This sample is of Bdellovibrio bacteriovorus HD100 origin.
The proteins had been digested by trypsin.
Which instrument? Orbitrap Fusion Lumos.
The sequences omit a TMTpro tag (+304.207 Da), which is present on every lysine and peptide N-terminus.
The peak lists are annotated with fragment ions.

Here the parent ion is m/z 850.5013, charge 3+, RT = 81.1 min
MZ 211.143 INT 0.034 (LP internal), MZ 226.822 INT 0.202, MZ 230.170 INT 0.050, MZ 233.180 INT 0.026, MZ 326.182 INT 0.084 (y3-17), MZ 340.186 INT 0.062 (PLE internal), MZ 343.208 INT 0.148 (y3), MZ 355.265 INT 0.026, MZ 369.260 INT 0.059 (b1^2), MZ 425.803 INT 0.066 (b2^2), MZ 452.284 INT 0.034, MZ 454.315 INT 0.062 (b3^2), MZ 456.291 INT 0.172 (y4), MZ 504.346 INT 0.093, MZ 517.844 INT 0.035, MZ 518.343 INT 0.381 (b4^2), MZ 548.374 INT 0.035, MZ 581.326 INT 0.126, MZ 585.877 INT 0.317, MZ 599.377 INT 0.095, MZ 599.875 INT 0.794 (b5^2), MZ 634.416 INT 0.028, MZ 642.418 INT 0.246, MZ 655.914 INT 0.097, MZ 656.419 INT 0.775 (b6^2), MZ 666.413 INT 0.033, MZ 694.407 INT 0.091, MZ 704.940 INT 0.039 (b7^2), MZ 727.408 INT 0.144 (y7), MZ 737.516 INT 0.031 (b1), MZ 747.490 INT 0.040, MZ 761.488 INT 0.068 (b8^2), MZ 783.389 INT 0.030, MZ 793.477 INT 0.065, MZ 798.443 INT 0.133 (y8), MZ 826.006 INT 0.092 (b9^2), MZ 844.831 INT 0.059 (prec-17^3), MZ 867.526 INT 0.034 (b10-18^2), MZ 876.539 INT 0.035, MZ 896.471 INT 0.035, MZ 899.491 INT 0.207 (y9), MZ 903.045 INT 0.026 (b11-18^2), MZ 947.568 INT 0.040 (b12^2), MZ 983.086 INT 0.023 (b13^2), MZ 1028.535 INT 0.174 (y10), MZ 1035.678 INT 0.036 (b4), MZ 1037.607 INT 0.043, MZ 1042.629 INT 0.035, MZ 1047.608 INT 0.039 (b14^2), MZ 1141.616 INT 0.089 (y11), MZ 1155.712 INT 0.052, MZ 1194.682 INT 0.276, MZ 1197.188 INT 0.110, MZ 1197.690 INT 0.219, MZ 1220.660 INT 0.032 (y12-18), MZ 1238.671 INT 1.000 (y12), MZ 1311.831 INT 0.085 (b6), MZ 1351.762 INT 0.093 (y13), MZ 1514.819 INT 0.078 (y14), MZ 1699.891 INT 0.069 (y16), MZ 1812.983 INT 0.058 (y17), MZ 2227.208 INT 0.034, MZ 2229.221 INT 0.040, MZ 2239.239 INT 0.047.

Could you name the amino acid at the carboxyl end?
R, arginine.

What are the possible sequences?
1. KLGQYLPLETAAAEIPAR, 99%

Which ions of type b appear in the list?
b1, b2, b3, b4, b5, b6, b7, b8, b9, b12, b13 and b14.

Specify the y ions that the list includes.
y3, y4, y7, y8, y9, y10, y11, y12, y13, y14, y16 and y17.